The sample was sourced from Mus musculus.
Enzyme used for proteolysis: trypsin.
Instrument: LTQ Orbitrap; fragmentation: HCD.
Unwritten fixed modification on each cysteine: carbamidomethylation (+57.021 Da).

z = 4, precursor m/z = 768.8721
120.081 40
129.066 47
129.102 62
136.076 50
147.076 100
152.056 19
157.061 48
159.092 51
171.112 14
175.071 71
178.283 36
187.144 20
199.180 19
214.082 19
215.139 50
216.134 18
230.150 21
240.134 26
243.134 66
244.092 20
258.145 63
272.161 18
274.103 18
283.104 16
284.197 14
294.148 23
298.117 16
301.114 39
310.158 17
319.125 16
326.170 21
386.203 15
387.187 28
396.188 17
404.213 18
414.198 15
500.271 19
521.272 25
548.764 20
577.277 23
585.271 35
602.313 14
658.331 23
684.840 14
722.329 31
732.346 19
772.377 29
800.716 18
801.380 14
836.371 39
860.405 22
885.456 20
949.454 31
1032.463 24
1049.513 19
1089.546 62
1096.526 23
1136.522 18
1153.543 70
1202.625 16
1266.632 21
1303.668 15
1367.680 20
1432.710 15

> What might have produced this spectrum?
SSSGLLEWDSKSDALETLGFLNHYQM(ox)K (0.99)

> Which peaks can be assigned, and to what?
120.081  Imm-F
129.102  y1-H2O
136.076  Imm-Y
147.076  a2
157.061  b2-H2O
159.092  Imm-W
171.112  GL internal
175.071  b2
187.144  TL-CO internal
215.139  TL internal
216.134  SK internal
230.150  y2-CH4SO
240.134  SGL-H2O internal
243.134  LE internal
244.092  b3-H2O
258.145  SGL internal
272.161  TLG internal
274.103  SDA internal
284.197  GLL internal
294.148  y2
301.114  b4-H2O
319.125  b4
387.187  SDAL internal
414.198  b5-H2O
521.272  y4-CH4SO
548.764  y8++
577.277  y9++
585.271  y4
658.331  y5-CH4SO
722.329  y5
772.377  y6-CH4SO
836.371  y6
860.405  b8
885.456  y7-CH4SO
949.454  y7
1049.513  y18++
1089.546  y9-CH4SO
1096.526  y8
1136.522  y9-NH3
1153.543  y9
1202.625  y10-CH4SO
1266.632  y10
1367.680  y11

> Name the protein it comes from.
Heterogeneous nuclear ribonucleoprotein L (Hnrnpl, Q8R081), residues 539 to 565.

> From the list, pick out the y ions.
y2, y4, y5, y6, y7, y8, y9, y10, y11 and y18.

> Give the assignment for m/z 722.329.
Ion y5 is the peak at m/z 722.329: the last 5 residues (HYQMK), charge 1+.

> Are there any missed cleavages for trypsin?
It contains 1, located after K11.